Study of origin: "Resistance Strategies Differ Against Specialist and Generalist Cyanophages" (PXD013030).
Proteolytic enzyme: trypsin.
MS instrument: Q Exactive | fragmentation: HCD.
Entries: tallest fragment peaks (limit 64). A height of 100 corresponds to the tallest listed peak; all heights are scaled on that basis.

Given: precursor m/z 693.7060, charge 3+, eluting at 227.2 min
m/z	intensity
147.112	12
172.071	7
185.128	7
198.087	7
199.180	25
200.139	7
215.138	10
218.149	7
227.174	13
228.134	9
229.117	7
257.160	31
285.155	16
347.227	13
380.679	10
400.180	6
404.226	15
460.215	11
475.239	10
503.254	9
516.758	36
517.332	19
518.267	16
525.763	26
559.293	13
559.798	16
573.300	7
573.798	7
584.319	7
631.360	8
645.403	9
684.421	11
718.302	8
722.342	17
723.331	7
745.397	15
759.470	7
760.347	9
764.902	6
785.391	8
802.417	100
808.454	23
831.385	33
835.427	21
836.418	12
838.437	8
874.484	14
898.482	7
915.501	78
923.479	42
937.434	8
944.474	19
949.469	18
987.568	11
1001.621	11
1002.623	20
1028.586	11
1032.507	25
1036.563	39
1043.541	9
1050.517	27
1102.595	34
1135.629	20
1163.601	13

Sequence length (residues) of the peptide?
A total of 19 residues.

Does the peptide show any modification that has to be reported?
Yes, the peptide is modified: oxidation on M7.

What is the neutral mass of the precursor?
Result 2078.096 Da; calc: (m/z − 1.00728) × 3.

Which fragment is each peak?
147.112 is y1 +K | 347.227 is y3 +SI | 517.332 is y5 +GL | 808.454 is y7 +YQ | 923.479 is y8 +D | 1036.563 is y9 +L | 1135.629 is y10 +V | 227.174 is b2 +LL | 760.347 is b7 | 831.385 is b8 +A | 944.474 is b9 +L | 1043.541 is b10 +V | 199.180 is a2

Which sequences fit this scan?
  LLGEAEM(ox)ALVLDYQGLSIK, confident

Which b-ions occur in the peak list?
b2, b7, b8, b9 and b10.

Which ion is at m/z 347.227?
You are looking at y3 at m/z 347.227, which corresponds to the last 3 residues (SIK), charge 1+.

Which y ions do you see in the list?
y1, y3, y5, y7, y8, y9 and y10.